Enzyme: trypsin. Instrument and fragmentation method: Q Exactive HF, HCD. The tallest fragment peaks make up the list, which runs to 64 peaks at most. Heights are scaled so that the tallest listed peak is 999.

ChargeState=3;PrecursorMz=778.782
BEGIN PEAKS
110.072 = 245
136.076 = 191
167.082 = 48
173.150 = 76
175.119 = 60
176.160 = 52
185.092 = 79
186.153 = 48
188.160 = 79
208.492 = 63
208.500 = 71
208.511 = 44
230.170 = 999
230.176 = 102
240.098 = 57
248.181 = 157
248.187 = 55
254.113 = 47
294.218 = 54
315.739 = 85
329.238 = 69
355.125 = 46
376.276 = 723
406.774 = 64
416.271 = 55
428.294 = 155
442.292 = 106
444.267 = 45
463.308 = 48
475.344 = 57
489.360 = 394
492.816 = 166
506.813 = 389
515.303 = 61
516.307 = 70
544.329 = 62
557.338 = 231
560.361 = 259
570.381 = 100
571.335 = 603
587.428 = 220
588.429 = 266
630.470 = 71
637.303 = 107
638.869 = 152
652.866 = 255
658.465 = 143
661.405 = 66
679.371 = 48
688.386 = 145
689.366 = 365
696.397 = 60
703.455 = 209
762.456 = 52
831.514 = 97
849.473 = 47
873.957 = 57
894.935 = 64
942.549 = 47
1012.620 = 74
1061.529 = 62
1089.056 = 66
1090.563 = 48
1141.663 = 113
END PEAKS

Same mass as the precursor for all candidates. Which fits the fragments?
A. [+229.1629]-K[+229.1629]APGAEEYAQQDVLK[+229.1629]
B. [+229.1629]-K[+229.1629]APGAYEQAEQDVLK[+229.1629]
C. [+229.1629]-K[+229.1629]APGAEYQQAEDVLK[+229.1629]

A fits best.

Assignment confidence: 0.99
Ion assignments: tag ion 230.17, y1 376.28, b7++ 571.34, y2 489.36, b6++ 506.81, y3 588.43, b8++ 652.87, b1 587.43, y4 703.46, imm(Y) 136.08, b9++ 688.39, b2 658.47, b7 1141.66, b5++ 442.29, y5 831.51, b6 1012.62, a2 630.47, b4++ 406.77, b12++ 873.96, b1++ 294.22, y6-NH3 942.55